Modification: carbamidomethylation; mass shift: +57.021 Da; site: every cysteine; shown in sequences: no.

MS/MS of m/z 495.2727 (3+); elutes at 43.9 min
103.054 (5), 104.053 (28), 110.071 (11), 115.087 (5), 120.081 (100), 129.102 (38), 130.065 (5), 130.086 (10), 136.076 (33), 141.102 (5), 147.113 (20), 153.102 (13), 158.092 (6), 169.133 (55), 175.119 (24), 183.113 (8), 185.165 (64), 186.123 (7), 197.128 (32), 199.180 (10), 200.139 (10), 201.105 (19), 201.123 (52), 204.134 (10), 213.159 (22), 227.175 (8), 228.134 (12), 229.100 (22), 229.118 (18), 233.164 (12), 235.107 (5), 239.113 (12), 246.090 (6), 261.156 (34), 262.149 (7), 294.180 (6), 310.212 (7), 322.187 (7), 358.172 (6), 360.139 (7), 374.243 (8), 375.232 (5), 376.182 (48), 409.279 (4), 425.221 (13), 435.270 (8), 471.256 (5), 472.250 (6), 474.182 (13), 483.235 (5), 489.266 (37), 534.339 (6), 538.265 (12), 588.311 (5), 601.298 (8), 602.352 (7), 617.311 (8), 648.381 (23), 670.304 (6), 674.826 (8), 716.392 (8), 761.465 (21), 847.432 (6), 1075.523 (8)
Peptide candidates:
1. VLPVPMMNIIN[Deamidated]GGK [low, 50%]
2. VLPVPMMNILN[Deamidated]GGK [low, 50%]
Observed mass: 1482.796 Da
Fragment matches for the first candidate:
104.053,imm M
129.102,y1-H2O
130.086,y1-NH3
147.113,y1
185.165,a2
186.123,y2-H2O
204.134,y2
213.159,b2
261.156,y3
294.180,internal-PVP
310.212,b3
358.172,y4-H2O
360.139,internal-PMM
376.182,y4
409.279,b4
425.221,internal-PVPM
474.182,internal-PMMN
489.266,y5
538.265,y10^2
602.352,y6
670.304,internal-PVPMMN
716.392,y7
847.432,y8
1075.523,y10

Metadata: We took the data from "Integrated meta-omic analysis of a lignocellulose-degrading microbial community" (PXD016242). The sample: organism: SEM1b microbial consortium (Ruminiclostridium thermocellum, Coprothermobacter proteolyticus, Methanothermobacter thermautotrophicus and others); material: cells from culture; medium: spruce cellulose medium; time: 18 h. Proteins were cut into peptides with trypsin. Fragmentation was carried out by HCD, with Q Exactive as the instrument.